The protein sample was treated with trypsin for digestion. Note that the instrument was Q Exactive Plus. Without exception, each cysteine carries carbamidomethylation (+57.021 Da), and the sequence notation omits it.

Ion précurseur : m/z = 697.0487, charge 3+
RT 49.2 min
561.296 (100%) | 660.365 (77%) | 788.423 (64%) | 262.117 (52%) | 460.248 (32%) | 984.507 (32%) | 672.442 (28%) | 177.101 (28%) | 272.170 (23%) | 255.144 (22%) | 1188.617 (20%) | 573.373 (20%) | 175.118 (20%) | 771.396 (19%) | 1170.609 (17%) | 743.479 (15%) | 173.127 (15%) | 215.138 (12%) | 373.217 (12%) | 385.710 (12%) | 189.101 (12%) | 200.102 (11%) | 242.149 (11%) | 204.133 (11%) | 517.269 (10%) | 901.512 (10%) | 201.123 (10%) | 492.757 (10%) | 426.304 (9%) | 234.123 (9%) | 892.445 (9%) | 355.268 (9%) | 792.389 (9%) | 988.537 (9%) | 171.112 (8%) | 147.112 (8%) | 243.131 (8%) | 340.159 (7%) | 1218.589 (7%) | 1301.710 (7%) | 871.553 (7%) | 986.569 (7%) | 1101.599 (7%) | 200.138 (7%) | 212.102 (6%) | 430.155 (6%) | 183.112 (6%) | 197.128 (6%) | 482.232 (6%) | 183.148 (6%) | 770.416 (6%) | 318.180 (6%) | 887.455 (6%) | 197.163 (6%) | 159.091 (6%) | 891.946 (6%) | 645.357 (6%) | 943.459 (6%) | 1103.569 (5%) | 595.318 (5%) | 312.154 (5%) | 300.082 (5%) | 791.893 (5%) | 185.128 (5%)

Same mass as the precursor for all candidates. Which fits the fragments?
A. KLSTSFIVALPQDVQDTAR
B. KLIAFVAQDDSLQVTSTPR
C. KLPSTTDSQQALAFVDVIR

Candidate B: KLIAFVAQDDSLQVTSTPR. b and y ions matched in the spectrum: 1 for A, 20 for B and 1 for C.

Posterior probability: 99%
Fragment annotation: 171.112 (internal VA); 173.127 (internal SL-CO); 175.118 (y1); 183.112 (internal SL-H2O); 185.128 (internal IA); 200.102 (internal AQ); 201.123 (internal SL); 242.149 (internal LQ); 255.144 (y2-NH3); 272.170 (y2); 318.180 (internal AFV); 355.268 (b3); 373.217 (y3); 385.710 (y7-H2O^2); 426.304 (b4); 430.155 (internal AQDD); 460.248 (y4); 561.296 (y5); 573.373 (b5); 660.365 (y6); 672.442 (b6); 743.479 (b7); 770.416 (y7-H2O); 771.396 (y7-NH3); 788.423 (y7); 901.512 (y8); 986.569 (b9); 988.537 (y9); 1101.599 (b10); 1103.569 (y10); 1170.609 (b11-H2O); 1188.617 (b11); 1218.589 (y11); 1301.710 (b12)